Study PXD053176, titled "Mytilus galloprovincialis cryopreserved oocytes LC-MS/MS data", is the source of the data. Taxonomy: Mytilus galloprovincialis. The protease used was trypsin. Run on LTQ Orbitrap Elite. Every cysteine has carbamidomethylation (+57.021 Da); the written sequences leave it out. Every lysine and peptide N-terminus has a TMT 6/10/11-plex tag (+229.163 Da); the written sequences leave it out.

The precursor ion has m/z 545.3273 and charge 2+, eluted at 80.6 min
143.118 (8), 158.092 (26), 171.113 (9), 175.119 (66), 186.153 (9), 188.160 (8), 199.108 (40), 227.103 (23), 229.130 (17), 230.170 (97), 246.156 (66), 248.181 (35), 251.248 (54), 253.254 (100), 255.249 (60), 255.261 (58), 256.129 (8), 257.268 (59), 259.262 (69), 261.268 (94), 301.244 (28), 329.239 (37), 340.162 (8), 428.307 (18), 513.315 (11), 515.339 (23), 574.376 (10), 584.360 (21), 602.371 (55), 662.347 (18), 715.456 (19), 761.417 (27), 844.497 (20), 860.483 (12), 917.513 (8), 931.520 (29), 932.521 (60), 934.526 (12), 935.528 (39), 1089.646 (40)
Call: VVSSLEAR
Confidence: 99%
Competing matches: none found
Elemental formula: C44[13C]4H85N12[15N]O15; Theoretical neutral mass: 1088.6393 Da; Error: +0.7 ppm; Share of listed intensity explained: 42%; Protein: Large ribosomal subunit protein uL13 (MGAL_10B071448, A0A8B6G7J5); Position in protein: 153-160; Measured neutral mass: 1088.640 Da; Order taken from the database: none
Fragment matches:
175.119 → y1
246.156 → y2
662.347 → y6
761.417 → y7
329.239 → b1
428.307 → b2
515.339 → b3
602.371 → b4
715.456 → b5
844.497 → b6
158.092 → y1-NH3
229.130 → y2-NH3
584.360 → b4-H2O
301.244 → a1
574.376 → a4
1089.646 → p
230.170 → whole tag